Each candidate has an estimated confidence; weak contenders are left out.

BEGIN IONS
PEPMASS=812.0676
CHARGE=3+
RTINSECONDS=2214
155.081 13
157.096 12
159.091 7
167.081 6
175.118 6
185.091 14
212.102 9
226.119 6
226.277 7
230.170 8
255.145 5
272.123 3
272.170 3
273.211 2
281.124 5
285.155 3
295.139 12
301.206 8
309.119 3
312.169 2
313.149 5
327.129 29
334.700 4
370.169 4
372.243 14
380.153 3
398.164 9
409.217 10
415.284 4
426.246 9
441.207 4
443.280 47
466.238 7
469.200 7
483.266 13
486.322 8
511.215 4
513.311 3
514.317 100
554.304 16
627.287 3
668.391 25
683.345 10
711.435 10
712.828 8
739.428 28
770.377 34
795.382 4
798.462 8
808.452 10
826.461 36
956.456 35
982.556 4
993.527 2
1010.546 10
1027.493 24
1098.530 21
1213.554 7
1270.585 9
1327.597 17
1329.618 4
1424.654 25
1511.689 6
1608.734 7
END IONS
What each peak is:
* 175.118 = y1
* 272.170 = y2
* 426.246 = y4
* 483.266 = y5
* 554.304 = y6
* 683.345 = y7
* 770.377 = y8
* 956.456 = y9
* 1027.493 = y10
* 1098.530 = y11
* 1213.554 = y12
* 1270.585 = y13
* 1327.597 = y14
* 1424.654 = y15
* 712.828 = y15 2+
* 1511.689 = y16
* 1608.734 = y17
* 301.206 = b1
* 372.243 = b2
* 443.280 = b3
* 514.317 = b4
* 668.391 = b6
* 739.428 = b7
* 826.461 = b8
* 1010.546 = b10
* 255.145 = y2-NH3
* 312.169 = y3-NH3
* 409.217 = y4-NH3
* 466.238 = y5-NH3
* 808.452 = b8-H2O
* 273.211 = a1
* 415.284 = a3
* 486.322 = a4
* 711.435 = a7
* 798.462 = a8
* 982.556 = a10
* 155.081 = internal PG
* 157.096 = internal SP-CO
* 167.081 = internal SP-H2O
* 185.091 = internal SP
* 212.102 = internal PGG
* 226.119 = internal APG
* 272.123 = internal SPS
* 313.149 = internal PGAS
* 327.129 = internal PGGD
* 398.164 = internal PGGDA
* 469.200 = internal PGGDAA
* 511.215 = internal PSPGGD
* 159.091 = immonium W
* 230.170 = intact tag
Match: (+229.16)-AAAAPGASPSPGGDAAWSEAGPGPR 0.99
Modified residues: a TMT 6/10/11-plex tag on the N-terminus
Monoisotopic mass: 2433.1876 Da
Error: -2.7 ppm
Share of listed intensity explained: 92%
Backbone bonds with an ion: 22 of 24
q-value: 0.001
Species: Homo sapiens
Residues the ladder does not order: P5-G6, P22-G23

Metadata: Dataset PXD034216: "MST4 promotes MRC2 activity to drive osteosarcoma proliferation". Source species: Homo sapiens. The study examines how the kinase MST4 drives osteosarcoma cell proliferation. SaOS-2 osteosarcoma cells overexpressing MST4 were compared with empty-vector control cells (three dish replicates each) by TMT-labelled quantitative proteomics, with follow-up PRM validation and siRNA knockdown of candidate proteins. Conditions of this sample: strain: SaOS-2; material: osteosarcoma cells; tmt mix: MST4 overexpression and empty vector control, three replicates each. Digestion of the proteins employed trypsin. Data were collected with HCD fragmentation on Orbitrap Fusion.